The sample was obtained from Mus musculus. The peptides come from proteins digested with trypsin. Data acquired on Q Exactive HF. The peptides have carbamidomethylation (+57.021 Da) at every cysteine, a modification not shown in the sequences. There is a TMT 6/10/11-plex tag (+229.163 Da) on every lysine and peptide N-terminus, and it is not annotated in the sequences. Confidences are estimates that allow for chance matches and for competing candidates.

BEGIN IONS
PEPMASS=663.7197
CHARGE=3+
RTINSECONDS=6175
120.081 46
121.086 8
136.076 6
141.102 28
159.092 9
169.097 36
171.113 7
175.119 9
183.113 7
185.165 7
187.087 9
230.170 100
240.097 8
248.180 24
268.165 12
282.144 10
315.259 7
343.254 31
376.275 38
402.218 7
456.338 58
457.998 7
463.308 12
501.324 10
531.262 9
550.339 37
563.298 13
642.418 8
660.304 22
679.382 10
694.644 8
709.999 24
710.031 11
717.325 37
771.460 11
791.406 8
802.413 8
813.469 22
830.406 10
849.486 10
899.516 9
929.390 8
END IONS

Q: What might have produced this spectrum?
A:
- LLWEQLQGLESSK (prob. 0.99)

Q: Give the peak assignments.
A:
159.092: W immonium
230.170: whole tag
315.259: a1
343.254: b1
376.275: y1
456.338: b2
463.308: y2
550.339: y3
642.418: b3
679.382: y4
771.460: b4
849.486: y6
899.516: b5
Probable second peptide in the scan: GDEEGIPAVVIDMSGLR (3+, m/z 663.02): y1 175.119, b2 402.218, b3 531.262, y5 563.298, b4 660.304, b5 717.325, y7 791.406, b6 830.406